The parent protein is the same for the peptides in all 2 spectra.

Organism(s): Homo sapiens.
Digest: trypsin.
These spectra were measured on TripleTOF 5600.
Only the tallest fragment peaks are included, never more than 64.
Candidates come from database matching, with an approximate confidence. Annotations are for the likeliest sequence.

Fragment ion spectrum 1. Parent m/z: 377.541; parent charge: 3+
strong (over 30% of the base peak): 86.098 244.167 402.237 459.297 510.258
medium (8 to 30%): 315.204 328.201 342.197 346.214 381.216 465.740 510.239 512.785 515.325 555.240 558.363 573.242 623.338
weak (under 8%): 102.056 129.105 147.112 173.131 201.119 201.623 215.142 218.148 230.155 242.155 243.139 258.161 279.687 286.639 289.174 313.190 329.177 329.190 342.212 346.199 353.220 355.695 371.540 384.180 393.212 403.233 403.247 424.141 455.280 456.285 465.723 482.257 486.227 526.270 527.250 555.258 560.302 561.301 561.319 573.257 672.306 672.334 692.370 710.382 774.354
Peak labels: 147.11: y(1), 218.15: y(2), 346.21: y(3), 459.30: y(4), 230.16: y(4)²⁺, 558.36: y(5), 279.69: y(5)²⁺, 243.14: b(2), 486.23: b(5), 573.26: b(6), 672.33: b(7), 328.20: y(3)-H2O, 329.18: y(3)-NH3, 555.24: b(6)-H2O, 215.14: a(2), 371.54: precursor-H2O³⁺, 313.19: LQA internal, 86.10: imm L/I, 102.06: imm E
Match: IEGEGSVLQAK, confident

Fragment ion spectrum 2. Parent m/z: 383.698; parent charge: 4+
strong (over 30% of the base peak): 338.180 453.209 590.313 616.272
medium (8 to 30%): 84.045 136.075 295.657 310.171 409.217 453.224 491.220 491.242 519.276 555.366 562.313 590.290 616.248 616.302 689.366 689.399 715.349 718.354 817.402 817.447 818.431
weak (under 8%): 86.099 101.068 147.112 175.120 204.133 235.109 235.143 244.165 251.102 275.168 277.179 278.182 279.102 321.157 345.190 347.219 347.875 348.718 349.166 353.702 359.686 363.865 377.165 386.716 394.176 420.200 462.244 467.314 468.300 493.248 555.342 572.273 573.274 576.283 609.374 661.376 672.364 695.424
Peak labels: 175.12: y(1), 338.18: y(2), 453.21: y(3), 616.27: y(4), 715.35: y(5), 519.28: b(5), 590.31: b(6), 295.66: b(6)²⁺, 689.37: b(7), 345.19: b(7)²⁺, 817.45: b(8), 409.22: b(8)²⁺, 321.16: y(2)-NH3, 349.17: y(5)-H2O²⁺, 573.27: b(6)-NH3, 562.31: a(6), 661.38: a(7), 420.20: PHNA internal, 84.05: imm Q-NH3, 136.08: imm Y
Match: VPHNAAVQVYDYR, confident

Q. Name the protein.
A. Major vault protein (MVP, Q14764).

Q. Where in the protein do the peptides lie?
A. VPHNAAVQVYDYR (462-474), IEGEGSVLQAK (735-745).

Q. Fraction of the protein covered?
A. The covered part amounts to 24 of 893 residues (3%).